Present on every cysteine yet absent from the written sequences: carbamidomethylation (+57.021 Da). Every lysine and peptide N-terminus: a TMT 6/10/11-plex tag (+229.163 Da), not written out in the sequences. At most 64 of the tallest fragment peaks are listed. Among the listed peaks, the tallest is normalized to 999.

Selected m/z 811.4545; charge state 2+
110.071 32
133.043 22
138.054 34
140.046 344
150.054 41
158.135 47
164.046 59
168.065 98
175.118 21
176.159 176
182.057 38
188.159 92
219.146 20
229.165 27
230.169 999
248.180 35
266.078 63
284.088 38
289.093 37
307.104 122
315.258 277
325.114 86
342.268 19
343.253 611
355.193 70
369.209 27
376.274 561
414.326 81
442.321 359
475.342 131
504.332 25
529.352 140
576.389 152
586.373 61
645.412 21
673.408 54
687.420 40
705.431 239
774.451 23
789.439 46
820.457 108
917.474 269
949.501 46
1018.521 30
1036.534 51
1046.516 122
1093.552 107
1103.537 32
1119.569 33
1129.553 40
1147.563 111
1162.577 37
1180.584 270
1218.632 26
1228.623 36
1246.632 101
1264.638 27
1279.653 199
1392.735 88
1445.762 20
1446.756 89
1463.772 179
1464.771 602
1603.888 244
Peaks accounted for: 230.169 = intact tag | 315.258 = a1 | 343.253 = b1 | 376.274 = y1 | 414.326 = a2 | 442.321 = b2 | 475.342 = y2 | 529.352 = b3 | 576.389 = y3 | 586.373 = b4 | 645.412 = a5 | 673.408 = b5 | 687.420 = y4-H2O | 705.431 = y4 | 820.457 = y5 | 917.474 = b7 | 949.501 = y6 | 1018.521 = y7-H2O | 1036.534 = y7 | 1046.516 = b8 | 1093.552 = y8 | 1119.569 = a9 | 1129.553 = b9-H2O | 1147.563 = b9 | 1162.577 = y9-H2O | 1180.584 = y9 | 1218.632 = a10 | 1228.623 = b10-H2O | 1246.632 = b10 | 1279.653 = y10
Best candidate: LVSGSEDETVK
Posterior probability: 0.99
Could also be: nothing close
Chemical formula: C64[13C]8H122N14[15N]2O25
Monoisotopic mass: 1620.8976 Da
Precursor error: -1.9 ppm
Intensity explained: 64%
Bonds covered: 10 of 10
Observed mass: 1620.894 Da

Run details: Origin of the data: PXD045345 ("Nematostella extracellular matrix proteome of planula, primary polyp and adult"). The sample derives from Nematostella vectensis. Recorded for this sample: material: decellularized mesoglea (extracellular matrix). Digestion was done with trypsin. The mass spectrometer was Q Exactive.